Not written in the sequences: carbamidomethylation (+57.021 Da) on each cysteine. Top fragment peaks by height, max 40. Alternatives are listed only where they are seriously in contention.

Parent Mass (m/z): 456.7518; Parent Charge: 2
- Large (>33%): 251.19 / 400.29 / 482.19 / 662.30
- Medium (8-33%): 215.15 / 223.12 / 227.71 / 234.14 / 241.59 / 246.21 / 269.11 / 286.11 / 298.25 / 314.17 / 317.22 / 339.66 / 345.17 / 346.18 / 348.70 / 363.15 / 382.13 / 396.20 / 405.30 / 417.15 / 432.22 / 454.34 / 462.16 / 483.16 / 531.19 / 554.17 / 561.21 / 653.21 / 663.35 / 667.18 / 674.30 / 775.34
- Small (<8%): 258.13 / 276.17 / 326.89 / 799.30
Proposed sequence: IHMVDAVK [0.99]
Modifications: none | Formula: C40H69N11O11S | Precursor mass error: -0.9 ppm | Bonds covered: 6 of 7 | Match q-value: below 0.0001 | Species: Bacillus subtilis | Residues whose order the peaks leave open: V7-K8
Ions assigned: 223.12 is a2, 246.21 is y2, 251.19 is b2, 317.22 is y3, 382.13 is b3, 400.29 is y7(2+), 432.22 is y4, 531.19 is y5, 662.30 is y6, 663.35 is y6+i, 667.18 is b6, 799.30 is y7

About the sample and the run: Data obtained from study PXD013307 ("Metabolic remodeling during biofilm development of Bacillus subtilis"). Sample from Bacillus subtilis subsp. subtilis NCIB 3610 = ATCC 6051 = DSM 10. Experimental condition: strain: NCIB 3610; material: pellicle biofilm cells; time: 28 h. Enzyme used for proteolysis: trypsin. For these spectra the fragmentation method was HCD. Expect fragment mass errors of up to 0.5 m/z.